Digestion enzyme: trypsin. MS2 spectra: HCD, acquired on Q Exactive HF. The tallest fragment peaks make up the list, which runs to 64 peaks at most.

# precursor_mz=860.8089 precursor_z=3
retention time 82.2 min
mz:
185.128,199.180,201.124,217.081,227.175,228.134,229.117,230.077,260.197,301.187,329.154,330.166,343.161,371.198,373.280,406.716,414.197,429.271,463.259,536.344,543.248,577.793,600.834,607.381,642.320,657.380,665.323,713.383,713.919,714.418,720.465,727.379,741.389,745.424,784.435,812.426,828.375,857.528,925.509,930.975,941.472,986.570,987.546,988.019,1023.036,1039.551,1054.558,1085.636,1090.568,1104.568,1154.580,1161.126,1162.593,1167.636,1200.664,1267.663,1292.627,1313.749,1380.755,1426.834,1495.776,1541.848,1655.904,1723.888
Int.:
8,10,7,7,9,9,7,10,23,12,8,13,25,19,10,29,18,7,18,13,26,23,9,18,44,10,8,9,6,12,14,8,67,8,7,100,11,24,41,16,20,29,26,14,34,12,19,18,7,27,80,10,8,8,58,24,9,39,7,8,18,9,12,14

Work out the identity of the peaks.
812.43	b8
1154.58	b11
741.39	b7
1200.66	y10
642.32	b6
925.51	b9
1313.75	y11
1023.04	b19 2+
406.72	b8 2+
986.57	y8
1104.57	b20 2+
543.25	b5
343.16	int IND
1267.66	b12
857.53	y7
260.20	y2
577.79	b11 2+
371.20	b7 2+
1495.78	b14
1085.64	y9
607.38	y5
463.26	b9 2+
414.20	int AIND
930.98	b17 2+
1723.89	b16
720.47	y6
536.34	y4
1039.55	b10
1655.90	y14
230.08	int ND
657.38	y11 2+
199.18	int LL-CO
373.28	y3
1541.85	y13
600.83	y10 2+
227.18	int LL
228.13	int IN
329.15	b3
1426.83	y12
185.13	int AI
201.12	int DL-CO
229.12	int DL
784.44	a8
1380.76	b13
713.92	y12 2+

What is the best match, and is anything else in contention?
RGDVDVVAINDLLDVEHLAYLLK
Confidence: very high
Close rivals: none found

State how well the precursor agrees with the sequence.
The calculated m/z equals 860.8059; accordingly, the error equals +3.5 ppm.